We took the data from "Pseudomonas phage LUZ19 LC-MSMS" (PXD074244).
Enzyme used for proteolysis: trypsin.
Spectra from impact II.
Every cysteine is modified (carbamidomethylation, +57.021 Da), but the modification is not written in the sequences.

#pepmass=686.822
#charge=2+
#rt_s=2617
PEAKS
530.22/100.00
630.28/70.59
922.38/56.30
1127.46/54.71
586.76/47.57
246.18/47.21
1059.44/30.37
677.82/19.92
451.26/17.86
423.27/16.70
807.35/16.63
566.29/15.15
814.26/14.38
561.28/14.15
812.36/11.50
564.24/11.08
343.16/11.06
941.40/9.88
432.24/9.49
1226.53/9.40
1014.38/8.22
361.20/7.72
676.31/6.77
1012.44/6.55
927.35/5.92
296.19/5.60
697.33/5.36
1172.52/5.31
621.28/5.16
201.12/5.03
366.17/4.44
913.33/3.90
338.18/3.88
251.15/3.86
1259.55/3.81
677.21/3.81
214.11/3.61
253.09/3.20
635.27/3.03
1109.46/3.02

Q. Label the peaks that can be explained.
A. 246.18 y2; 361.20 y3; 432.24 y4; 561.28 y5; 676.31 y6; 807.35 y7; 922.38 y8; 1059.44 y9; 530.22 y9^2; 1172.52 y10; 586.76 y10^2; 1259.55 y11; 630.28 y11^2; 201.12 b2; 451.26 b4; 566.29 b5; 697.33 b6; 812.36 b7; 941.40 b8; 1012.44 b9; 1127.46 b10; 564.24 b10^2; 1226.53 b11; 621.28 y11-18^2; 296.19 b3-18; 1109.46 b10-18; 423.27 a4; 677.82 precursor-18^2; 338.18 int(SLH); 366.17 int(LHD)

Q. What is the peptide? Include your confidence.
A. ISLHDMDEADVK, confident

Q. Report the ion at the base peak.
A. The identity of the m/z 530.22 peak is y9^2: the last 9 residues (HDMDEADVK), charge 2+.